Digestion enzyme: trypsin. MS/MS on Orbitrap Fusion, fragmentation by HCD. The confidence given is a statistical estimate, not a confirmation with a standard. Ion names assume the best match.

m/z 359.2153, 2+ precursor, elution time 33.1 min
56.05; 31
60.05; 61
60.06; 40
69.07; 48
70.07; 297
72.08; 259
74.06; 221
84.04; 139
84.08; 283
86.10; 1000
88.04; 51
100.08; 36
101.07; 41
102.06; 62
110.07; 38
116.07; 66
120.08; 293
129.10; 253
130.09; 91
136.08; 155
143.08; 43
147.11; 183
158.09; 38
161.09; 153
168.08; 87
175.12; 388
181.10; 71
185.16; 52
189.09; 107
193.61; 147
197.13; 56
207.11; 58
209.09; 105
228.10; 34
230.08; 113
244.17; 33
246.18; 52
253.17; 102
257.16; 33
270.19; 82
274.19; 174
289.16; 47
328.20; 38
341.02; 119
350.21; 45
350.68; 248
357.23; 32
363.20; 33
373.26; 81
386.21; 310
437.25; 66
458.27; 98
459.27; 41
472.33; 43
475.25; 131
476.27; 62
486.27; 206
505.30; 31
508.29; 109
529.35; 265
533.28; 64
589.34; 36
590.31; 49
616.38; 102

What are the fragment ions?
y1 (175.12), y5 (529.35), immonium V (72.08), a1 (74.06), y2 (274.19), a2 (161.09), b2 (189.09), y6 (616.38), y3 (373.26), immonium S (60.05), precursor-H2O^2+ (350.21), y4 (472.33), y1-NH3 (158.09), b3-H2O (228.10), y2-NH3 (257.16)

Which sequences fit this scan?
TSGVVVR, high, 99%

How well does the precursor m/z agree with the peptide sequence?
A theoretical m/z of 359.2163 puts the error at -2.8 ppm.

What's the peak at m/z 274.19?
m/z 274.19 is y2: the last 2 residues (VR), charge 1+.